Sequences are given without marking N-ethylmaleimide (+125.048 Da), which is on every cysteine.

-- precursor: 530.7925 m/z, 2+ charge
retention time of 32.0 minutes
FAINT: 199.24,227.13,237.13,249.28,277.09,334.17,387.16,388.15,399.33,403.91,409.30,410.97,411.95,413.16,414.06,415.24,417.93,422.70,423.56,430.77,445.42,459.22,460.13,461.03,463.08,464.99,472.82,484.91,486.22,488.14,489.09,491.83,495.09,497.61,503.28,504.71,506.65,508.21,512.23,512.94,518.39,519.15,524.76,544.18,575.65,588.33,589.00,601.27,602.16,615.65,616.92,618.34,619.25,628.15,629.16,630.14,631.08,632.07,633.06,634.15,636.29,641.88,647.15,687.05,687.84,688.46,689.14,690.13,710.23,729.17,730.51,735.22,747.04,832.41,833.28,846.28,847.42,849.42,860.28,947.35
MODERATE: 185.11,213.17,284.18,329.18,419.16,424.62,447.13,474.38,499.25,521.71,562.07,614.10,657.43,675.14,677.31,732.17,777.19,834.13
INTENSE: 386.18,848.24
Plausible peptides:
#1 IVAYDIGPGR (confidence 99%)
PTMs: none | Monoisotopic mass: 1059.5713 Da | Precursor mass error: -0.8 ppm | Bond coverage: 7 of 9 | Observed mass: 1059.570 Da
Assignments: a2 (185.11); b2 (213.17); b3 (284.18); y3 (329.18); y4 (386.18); y4+i (387.16); a4 (419.16); y8²⁺ (424.62); b4 (447.13); y5 (499.25); precursor-H2O²⁺ (521.71); b5-H2O (544.18); b5 (562.07); y6 (614.10); b6 (675.14); b7 (732.17); y7 (777.19); y8 (848.24); y8+i (849.42); y9 (947.35)

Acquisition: Enzyme used for proteolysis: trypsin. Instrument: Orbitrap Fusion Lumos, CID. MS2 resolution: low (0.5 m/z tolerance).